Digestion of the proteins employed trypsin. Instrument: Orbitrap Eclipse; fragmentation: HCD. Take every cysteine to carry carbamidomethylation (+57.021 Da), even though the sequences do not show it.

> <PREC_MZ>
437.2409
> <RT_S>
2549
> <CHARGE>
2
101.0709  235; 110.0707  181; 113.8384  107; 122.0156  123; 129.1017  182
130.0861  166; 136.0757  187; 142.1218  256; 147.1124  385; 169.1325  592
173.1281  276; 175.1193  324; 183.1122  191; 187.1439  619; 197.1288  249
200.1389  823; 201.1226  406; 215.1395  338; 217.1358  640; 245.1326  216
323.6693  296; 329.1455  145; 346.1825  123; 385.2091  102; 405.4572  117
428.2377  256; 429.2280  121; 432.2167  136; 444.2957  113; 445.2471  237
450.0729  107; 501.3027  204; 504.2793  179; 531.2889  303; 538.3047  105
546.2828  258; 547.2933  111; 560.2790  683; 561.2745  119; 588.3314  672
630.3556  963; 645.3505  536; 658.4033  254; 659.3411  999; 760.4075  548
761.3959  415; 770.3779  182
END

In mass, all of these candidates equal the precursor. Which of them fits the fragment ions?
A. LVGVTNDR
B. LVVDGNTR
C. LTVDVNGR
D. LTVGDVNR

Result: C, LTVDVNGR.

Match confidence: confident, 99%
Matched peaks:
mz,ion
175.1193,y(1)
346.1825,y(3)
445.2471,y(4)
560.2790,y(5)
659.3411,y(6)
760.4075,y(7)
215.1395,b(2)
429.2280,b(4)
197.1288,b(2)-H2O
187.1439,a(2)
428.2377,prec-H2O++
329.1455,DVN internal